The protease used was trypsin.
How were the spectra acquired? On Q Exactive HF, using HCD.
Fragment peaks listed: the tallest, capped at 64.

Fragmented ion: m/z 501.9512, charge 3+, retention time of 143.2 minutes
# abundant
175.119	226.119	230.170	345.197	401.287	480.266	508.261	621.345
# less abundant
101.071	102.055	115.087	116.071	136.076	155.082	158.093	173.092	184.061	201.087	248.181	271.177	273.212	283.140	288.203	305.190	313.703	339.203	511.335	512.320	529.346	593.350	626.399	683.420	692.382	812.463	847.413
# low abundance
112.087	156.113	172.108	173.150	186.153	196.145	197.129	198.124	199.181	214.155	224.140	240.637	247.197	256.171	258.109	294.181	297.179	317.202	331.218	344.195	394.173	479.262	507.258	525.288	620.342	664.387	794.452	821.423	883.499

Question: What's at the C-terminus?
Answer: Arginine, written R.

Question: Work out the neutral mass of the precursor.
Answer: The calculation (m/z − 1.00728) × 3 returns 1502.832 Da.

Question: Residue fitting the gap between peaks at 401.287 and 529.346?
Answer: The gap comes to 128.059. The residue that fits is glutamine (Q), residue mass 128.059.

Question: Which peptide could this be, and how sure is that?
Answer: [TMT6plex]-DYIAEGPQILR
Probability: 99%

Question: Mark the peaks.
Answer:
y1 +R: 175.119
y2 +L: 288.203
y3 +I: 401.287
y4 +Q: 529.346
y5 +P: 626.399
y5 2+: 313.703
y6 +G: 683.420
y7 +E: 812.463
y8 +A: 883.499
b1 +[TMT6plex]-D: 345.197
b2 +Y: 508.261
b3 +I: 621.345
b4 +A: 692.382
b5 +E: 821.423
y1-NH3: 158.093
y2-NH3: 271.177
y4-H2O: 511.335
y4-NH3: 512.320
y5-NH3 2+: 305.190
y7-H2O: 794.452
a1: 317.202
a2: 480.266
a3: 593.350
a4: 664.387
int(GP): 155.082
int(AE-CO): 173.092
int(PQ-CO): 198.124
int(AE): 201.087
int(PQ): 226.119
int(AEG): 258.109
int(GPQ): 283.140
int(PQI): 339.203
imm(Q): 101.071
imm(E): 102.055
imm(R-NH3): 112.087
imm(Y): 136.076
cleaved tag: 230.170

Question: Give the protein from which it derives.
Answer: Ribulose bisphosphate carboxylase large chain (rbcL, Q4G3F4), residues 439 to 449.

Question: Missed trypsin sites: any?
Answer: Missed cleavages: none.